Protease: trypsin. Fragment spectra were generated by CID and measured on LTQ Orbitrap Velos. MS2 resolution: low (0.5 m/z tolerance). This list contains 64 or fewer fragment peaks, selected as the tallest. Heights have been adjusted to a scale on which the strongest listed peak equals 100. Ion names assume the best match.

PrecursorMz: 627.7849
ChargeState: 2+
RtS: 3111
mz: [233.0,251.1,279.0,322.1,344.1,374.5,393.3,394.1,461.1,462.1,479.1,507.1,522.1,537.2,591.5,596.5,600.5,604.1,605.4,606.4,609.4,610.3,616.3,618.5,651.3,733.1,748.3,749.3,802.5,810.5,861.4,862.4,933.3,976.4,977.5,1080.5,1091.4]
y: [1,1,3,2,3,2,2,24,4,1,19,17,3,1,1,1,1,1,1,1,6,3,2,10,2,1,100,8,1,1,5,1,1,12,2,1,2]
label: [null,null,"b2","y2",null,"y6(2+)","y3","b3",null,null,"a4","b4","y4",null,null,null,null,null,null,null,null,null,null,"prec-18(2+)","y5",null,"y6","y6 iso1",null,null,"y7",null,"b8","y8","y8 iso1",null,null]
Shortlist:
* YDDLPEEAFR | 0.99
Modifications: none
Chemical formula: C56H79N13O20
Calculated monoisotopic mass: 1253.5564 Da
Mass error: -0.9 ppm
Cleavages seen: 7 of 9
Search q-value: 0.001